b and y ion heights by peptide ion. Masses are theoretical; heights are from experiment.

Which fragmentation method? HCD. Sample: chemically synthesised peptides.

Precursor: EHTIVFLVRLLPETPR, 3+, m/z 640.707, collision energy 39
175.119 45.9 <y1> | 267.109 100.0 <b2> | 272.172 16.5 <y2> |
300.161 5.8 <y5(2+)> | 368.156 15.6 <b3> | 373.219 31.6 <y3> |
491.296 3.9 <y8(2+)> | 540.830 5.6 <y9(2+)> | 597.372 10.9 <y10(2+)> |
599.315 42.9 <y5> | 670.906 26.6 <y11(2+)> | 712.399 9.3 <y6> |
720.440 70.3 <y12(2+)> | 776.982 56.9 <y13(2+)> | 825.483 21.5 <y7> |
827.506 94.7 <y14(2+)>

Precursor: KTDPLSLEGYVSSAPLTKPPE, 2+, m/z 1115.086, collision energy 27
148.060 0.5 <y1> | 230.150 7.0 <b2> | 245.113 10.1 <y2> |
342.166 100.0 <y3> | 345.177 8.2 <b3> | 470.261 8.1 <y4> |
555.314 2.4 <b5> | 571.309 1.9 <y5> | 602.316 0.6 <b11(2+)> |
642.346 1.9 <b6> | 755.430 3.6 <b7> | 773.393 1.2 <b15(2+)> |
781.445 7.7 <y7> | 829.935 0.9 <b16(2+)> | 852.483 1.3 <y8> |
880.459 2.8 <b17(2+)> | 884.472 5.3 <b8> | 939.515 1.1 <y9> |
941.494 1.5 <b9> | 943.001 3.5 <y18(2+)> | 944.507 2.7 <b18(2+)> |
993.033 10.2 <b19(2+)> | 1026.547 2.8 <y10> | 1041.560 1.6 <b20(2+)> |
1104.557 4.1 <b10> | 1125.615 2.6 <y11> | 1203.626 4.5 <b11> |
1290.658 1.4 <b12> | 1345.700 1.9 <y13> | 1377.690 1.1 <b13> |
1448.727 5.6 <b14> | 1474.742 1.0 <y14>

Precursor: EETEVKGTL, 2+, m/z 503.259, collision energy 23
132.102 55.9 <y1> | 233.150 10.4 <y2> | 259.092 44.1 <b2> |
259.171 2.3 <y5(2+)> | 290.171 6.1 <y3> | 323.692 1.3 <y6(2+)> |
360.140 4.5 <b3> | 374.216 68.7 <y7(2+)> | 418.266 100.0 <y4> |
437.711 2.4 <b8(2+)> | 438.737 2.0 <y8(2+)> | 489.183 3.9 <b4> |
517.334 87.5 <y5> | 588.251 2.6 <b5> | 646.377 38.1 <y6> |
716.346 0.4 <b6> | 747.425 75.2 <y7> | 773.368 1.3 <b7> |
874.415 6.2 <b8> | 876.467 1.9 <y8>

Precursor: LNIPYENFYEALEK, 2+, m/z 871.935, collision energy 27
147.113 2.1 <y1> | 228.134 100.0 <b2> | 276.155 2.5 <y2> |
341.218 10.9 <b3> | 389.239 1.8 <y3> | 438.271 0.7 <b4> |
460.277 3.9 <y4> | 589.319 3.5 <y5> | 601.334 0.7 <b5> |
653.304 0.7 <y10(2+)> | 701.830 71.0 <y11(2+)> | 730.377 0.9 <b6> |
752.383 5.9 <y6> | 758.372 22.0 <y12(2+)> | 899.451 3.5 <y7> |
1013.494 8.4 <y8> | 1142.536 9.9 <y9> | 1305.600 10.0 <y10> |
1402.652 93.1 <y11> | 1515.737 3.0 <y12>

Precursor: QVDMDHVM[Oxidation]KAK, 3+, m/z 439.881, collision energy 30
147.113 43.6 <y1> | 218.150 30.4 <y2> | 228.134 7.2 <b2> |
346.245 14.0 <y3> | 365.207 32.1 <y6(2+)> | 422.721 32.6 <y7(2+)> |
488.241 34.6 <y8(2+)> | 493.280 18.5 <y4> | 545.755 100.0 <y9(2+)> |
550.747 2.4 <b9(2+)> | 586.265 10.1 <b10(2+)> | 592.349 25.8 <y5> |
595.289 6.2 <y10(2+)> | 729.408 8.0 <y6> | 844.435 9.1 <y7>